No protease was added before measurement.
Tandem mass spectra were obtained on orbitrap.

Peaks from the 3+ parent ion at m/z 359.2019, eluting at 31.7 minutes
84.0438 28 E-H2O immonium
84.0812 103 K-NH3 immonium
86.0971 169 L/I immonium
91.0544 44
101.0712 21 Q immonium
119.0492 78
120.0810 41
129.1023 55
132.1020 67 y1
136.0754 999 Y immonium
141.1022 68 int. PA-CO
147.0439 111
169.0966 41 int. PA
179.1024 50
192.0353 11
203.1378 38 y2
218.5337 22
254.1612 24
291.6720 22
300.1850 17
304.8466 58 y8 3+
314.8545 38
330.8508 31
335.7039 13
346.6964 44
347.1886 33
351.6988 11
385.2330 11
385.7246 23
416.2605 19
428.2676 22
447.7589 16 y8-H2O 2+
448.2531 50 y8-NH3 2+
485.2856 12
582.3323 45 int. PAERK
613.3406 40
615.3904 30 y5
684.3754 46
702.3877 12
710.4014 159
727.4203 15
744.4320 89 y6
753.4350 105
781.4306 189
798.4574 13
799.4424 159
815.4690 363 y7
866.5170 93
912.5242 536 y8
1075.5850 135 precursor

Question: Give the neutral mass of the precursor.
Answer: The neutral mass is 1074.584 Da, from (m/z − 1.00728) × 3.

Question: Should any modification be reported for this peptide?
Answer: No, none.

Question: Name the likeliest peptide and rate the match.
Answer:
- YPAERKQAL (confidence 0.99)